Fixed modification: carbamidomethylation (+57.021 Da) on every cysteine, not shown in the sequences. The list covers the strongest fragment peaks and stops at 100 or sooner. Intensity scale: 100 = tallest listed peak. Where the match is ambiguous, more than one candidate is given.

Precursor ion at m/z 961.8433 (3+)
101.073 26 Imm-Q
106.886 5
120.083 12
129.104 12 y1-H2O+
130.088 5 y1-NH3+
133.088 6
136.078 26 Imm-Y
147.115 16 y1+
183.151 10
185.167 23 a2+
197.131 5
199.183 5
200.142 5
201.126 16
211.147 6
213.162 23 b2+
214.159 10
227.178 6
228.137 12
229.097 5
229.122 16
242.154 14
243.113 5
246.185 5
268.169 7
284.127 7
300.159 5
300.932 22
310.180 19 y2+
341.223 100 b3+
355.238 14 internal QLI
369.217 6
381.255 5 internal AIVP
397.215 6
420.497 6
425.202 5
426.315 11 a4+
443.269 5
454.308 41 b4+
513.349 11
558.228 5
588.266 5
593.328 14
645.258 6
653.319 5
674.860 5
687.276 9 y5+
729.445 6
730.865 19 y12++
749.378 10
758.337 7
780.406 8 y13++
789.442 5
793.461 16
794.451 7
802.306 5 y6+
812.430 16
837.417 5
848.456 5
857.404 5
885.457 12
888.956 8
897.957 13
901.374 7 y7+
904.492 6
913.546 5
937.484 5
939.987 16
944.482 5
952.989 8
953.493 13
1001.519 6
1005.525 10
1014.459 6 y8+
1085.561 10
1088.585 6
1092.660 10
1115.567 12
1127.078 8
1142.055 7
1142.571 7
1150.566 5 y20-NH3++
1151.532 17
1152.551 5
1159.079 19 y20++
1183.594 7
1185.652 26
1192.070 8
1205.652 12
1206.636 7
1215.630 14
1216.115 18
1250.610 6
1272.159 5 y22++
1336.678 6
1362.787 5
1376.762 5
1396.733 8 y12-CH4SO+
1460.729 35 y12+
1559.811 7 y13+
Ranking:
#1 LVQLISNNEEAIVPLVHLVDM(+15.99)DDYK - 0.99
Formula: C128H207N31O42S | Explained intensity: 41% | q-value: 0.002 | From protein: Lactate dehydrogenase (CKN69_11230, A0A2R8A0V6) | Location: 242-266 | Protein's organism: Carnobacterium divergens

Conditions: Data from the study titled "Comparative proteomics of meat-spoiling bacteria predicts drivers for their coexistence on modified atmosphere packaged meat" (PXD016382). Sample conditions: material: bacterial cells; medium: meat simulation medium; time: exponential growth phase. Proteolysis was carried out with trypsin. Instrument = Q Exactive HF-X; fragmentation = HCD.